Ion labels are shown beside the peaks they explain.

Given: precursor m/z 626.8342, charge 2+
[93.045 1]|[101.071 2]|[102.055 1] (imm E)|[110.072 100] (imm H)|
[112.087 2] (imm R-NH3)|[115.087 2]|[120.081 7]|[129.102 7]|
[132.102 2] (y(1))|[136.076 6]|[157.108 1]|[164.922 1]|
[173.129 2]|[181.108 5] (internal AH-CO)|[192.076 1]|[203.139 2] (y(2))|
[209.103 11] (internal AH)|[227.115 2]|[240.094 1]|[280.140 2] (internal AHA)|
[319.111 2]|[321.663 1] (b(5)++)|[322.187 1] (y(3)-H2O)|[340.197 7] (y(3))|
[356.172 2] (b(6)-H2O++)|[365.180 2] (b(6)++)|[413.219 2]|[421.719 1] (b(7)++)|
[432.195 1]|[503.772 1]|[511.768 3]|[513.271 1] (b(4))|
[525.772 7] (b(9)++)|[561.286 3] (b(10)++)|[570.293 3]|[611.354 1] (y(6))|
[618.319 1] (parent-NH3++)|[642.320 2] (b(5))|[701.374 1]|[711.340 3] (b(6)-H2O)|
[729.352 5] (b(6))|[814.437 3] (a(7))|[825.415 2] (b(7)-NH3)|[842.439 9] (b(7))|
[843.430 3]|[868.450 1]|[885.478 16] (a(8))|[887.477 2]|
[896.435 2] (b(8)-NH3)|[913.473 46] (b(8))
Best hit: RENIESLAHAL (prob. 99%)
Formula: C53H89N17O18; Precursor mass error: -2.6 ppm; Share of listed intensity explained: 82%; Backbone bonds with an ion: 7 of 10; Protein match: DNA repair protein RAD50 (RAD50, Q92878); Residues whose order the peaks leave open: R1-I4

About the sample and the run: Organism: Homo sapiens. Sample conditions: material: kidney tumour tissue; clinical group: renal cell carcinoma; extract: HLA class I immunopeptides (W6/32 immunoprecipitation); fraction: 5. No protease digestion was performed before the peptides were measured. Spectra were acquired on Q Exactive HF.